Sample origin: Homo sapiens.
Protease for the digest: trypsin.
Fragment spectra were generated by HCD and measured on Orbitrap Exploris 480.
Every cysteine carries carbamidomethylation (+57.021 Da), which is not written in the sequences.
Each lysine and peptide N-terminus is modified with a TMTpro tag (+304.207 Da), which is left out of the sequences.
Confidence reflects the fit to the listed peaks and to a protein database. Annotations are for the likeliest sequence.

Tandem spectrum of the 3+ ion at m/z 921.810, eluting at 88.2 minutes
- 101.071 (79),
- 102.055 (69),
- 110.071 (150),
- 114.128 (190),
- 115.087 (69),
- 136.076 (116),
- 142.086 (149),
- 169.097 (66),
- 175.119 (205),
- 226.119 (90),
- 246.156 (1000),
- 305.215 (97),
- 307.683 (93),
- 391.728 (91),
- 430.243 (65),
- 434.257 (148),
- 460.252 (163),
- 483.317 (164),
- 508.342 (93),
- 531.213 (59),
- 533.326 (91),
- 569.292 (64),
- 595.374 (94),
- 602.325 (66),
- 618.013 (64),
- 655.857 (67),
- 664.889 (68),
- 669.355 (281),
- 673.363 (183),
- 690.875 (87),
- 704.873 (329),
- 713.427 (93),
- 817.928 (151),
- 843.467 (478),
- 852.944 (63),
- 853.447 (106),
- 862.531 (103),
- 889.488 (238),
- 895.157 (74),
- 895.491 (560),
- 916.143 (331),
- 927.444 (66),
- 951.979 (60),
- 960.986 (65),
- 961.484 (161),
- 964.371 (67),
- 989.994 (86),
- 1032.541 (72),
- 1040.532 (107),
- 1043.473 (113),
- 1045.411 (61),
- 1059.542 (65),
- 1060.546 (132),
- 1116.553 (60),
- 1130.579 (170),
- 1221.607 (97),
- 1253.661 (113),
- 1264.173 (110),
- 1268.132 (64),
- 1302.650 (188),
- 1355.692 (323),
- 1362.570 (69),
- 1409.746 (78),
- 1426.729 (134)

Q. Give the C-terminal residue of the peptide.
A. Arginine, R.

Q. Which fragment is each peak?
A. 101.071 -> imm Q, 102.055 -> imm E, 136.076 -> imm Y, 169.097 -> internal AP, 175.119 -> y1, 226.119 -> internal PQ, 246.156 -> y2, 305.215 -> whole tag, 434.257 -> b1, 483.317 -> b3++, 533.326 -> b2, 602.325 -> y6, 669.355 -> b5++, 673.363 -> y7, 704.873 -> b6++, 843.467 -> y9, 852.944 -> b9++, 853.447 -> b9++ M+1, 916.143 -> p-NH3+++, 951.979 -> b11-H2O++, 960.986 -> b11++, 1059.542 -> y11, 1130.579 -> y12, 1355.692 -> y14, 1426.729 -> y15

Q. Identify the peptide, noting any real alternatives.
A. EVKY(ph)EAPQATDGLAGALDAR
Confidence in the match: high, 99%

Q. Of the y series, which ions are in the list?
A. y1, y2, y6, y7, y9, y11, y12, y14 and y15.